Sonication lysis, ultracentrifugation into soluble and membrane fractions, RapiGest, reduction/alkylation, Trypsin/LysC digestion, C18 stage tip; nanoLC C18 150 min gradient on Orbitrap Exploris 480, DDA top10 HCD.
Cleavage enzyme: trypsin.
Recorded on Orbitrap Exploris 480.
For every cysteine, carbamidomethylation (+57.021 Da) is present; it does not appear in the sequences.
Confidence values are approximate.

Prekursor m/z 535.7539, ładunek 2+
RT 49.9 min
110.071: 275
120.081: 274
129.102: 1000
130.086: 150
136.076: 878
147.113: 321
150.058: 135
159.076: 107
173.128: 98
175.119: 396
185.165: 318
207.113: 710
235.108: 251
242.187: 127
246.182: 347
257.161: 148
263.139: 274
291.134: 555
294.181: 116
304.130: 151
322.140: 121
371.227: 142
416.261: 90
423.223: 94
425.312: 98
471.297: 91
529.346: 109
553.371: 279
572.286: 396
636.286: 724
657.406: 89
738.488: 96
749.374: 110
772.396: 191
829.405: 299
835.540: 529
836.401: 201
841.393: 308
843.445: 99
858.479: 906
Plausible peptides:
1. YASLPNMM[Oxidation]K 0.50
2. YASLPNM[Oxidation]MK 0.50
Observed mass: 1069.493 Da
Fragment annotation (first sequence):
110.071: 275 = ?
120.081: 274 = ?
129.102: 1000 = y1-H2O
130.086: 150 = y1-NH3
136.076: 878 = immonium Y
147.113: 321 = y1
150.058: 135 = ?
159.076: 107 = ?
173.128: 98 = ?
175.119: 396 = ?
185.165: 318 = ?
207.113: 710 = a2
235.108: 251 = b2
242.187: 127 = ?
246.182: 347 = ?
257.161: 148 = ?
263.139: 274 = ?
291.134: 555 = ?
294.181: 116 = ?
304.130: 151 = b3-H2O
322.140: 121 = b3
371.227: 142 = ?
416.261: 90 = ?
423.223: 94 = ?
425.312: 98 = ?
471.297: 91 = ?
529.346: 109 = ?
553.371: 279 = ?
572.286: 396 = y5-CH4SO
636.286: 724 = y5
657.406: 89 = ?
738.488: 96 = ?
749.374: 110 = y6
772.396: 191 = ?
829.405: 299 = ?
835.540: 529 = ?
836.401: 201 = y7
841.393: 308 = ?
843.445: 99 = y8-CH4SO
858.479: 906 = ?